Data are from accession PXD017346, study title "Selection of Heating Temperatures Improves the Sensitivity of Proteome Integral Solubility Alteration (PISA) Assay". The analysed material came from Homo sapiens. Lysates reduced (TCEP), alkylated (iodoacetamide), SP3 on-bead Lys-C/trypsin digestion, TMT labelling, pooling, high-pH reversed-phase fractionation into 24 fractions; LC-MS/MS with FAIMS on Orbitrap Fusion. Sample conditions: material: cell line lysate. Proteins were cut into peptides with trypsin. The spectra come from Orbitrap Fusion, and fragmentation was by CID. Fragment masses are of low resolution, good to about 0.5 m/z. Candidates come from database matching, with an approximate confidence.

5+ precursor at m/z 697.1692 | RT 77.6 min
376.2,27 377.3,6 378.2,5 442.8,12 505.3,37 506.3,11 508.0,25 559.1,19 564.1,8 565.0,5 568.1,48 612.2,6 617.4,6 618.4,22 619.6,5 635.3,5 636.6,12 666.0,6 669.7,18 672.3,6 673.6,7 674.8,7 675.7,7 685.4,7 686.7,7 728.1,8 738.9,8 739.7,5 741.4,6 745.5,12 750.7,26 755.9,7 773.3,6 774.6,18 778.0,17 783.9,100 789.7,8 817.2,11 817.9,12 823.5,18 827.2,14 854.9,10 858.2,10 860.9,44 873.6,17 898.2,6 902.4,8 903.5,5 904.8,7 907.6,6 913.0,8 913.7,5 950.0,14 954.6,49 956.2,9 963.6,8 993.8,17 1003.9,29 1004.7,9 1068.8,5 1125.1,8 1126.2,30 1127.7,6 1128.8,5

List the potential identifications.
[+229.1629]-PVFVTEITDDLHFYVQDVETGTQLEK[+229.1629] - firm

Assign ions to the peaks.
376.2: y1 +K[+229.1629]
505.3: y2 +E
618.4: y3 +L
568.1: y8++
617.4: y9++ +V
738.9: y11++ +QD
1068.8: y16++
1126.2: y17++ +D
860.9: y20+++ +ITD
672.3: b4
902.4: b6 +TE
1125.1: b17++
377.3: y1 13C
506.3: y2 13C
619.6: y3 13C
903.5: b6 13C

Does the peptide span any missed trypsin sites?
None.

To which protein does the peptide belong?
Staphylococcal nuclease domain-containing protein 1 (SND1, Q7KZF4), residues 684 to 709.